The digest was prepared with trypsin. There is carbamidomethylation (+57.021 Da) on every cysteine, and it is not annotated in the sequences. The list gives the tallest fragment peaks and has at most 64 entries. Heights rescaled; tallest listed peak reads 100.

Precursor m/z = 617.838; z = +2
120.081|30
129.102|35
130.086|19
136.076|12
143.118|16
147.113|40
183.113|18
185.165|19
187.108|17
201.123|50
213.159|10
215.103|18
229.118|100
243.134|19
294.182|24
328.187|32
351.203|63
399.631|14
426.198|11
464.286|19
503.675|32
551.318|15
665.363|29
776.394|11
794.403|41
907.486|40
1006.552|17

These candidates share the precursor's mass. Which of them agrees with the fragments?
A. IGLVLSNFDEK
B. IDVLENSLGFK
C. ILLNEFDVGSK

Pick B, IDVLENSLGFK.

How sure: 0.99
Peak labels: 147.113: y1, 294.182: y2, 351.203: y3, 464.286: y4, 551.318: y5, 665.363: y6, 794.403: y7, 907.486: y8, 1006.552: y9, 229.118: b2, 328.187: b3, 129.102: y1-H2O, 130.086: y1-NH3, 776.394: y7-H2O, 201.123: a2, 185.165: int(VL-CO), 187.108: int(DV-CO), 213.159: int(VL), 215.103: int(DV), 243.134: int(LE), 120.081: immonium F